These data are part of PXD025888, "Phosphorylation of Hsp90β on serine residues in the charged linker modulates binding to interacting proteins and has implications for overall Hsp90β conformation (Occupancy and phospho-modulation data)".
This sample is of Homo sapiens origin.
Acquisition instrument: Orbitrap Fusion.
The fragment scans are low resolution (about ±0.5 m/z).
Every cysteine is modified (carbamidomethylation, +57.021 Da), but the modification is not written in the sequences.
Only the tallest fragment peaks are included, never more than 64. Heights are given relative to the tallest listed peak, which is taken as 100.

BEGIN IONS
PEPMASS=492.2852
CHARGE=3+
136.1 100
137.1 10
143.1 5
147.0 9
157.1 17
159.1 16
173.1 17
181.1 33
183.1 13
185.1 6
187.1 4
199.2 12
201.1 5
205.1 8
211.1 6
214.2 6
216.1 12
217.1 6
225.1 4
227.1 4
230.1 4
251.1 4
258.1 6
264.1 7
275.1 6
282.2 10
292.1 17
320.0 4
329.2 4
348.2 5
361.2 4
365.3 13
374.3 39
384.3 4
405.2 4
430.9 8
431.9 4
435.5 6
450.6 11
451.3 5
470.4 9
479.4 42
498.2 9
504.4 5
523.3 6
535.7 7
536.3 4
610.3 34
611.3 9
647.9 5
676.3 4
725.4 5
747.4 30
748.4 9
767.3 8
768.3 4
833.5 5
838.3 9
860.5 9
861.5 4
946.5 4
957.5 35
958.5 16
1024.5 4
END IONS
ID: YQILPLHSQIPR[+10.0083]
Match probability: 99%
Modified residues: a heavy SILAC label on R12
Elemental formula: C62[13C]6H109N15[15N]4O17
Mass error: +0.4 ppm
Matched intensity: 53%
Bond coverage: 9 of 11
Precursor neutral mass: 1473.834 Da
Residues whose order the peaks leave open: Y1-Q2, Q9-I10
Explained peaks: 185.1 = y_1 +R[+10.0083] | 282.2 = y_2 +P | 523.3 = y_4 +QI | 610.3 = y_5 +S | 747.4 = y_6 +H | 374.3 = y_6++ | 860.5 = y_7 +L | 430.9 = y_7++ | 957.5 = y_8 +P | 479.4 = y_8++ | 292.1 = b_2 +YQ | 405.2 = b_3 +I | 470.4 = y_8-H2O++ | 275.1 = b_2-NH3 | 136.1 = imm. Y | 611.3 = y_5 iso1 | 748.4 = y_6 iso1 | 861.5 = y_7 iso1 | 958.5 = y_8 iso1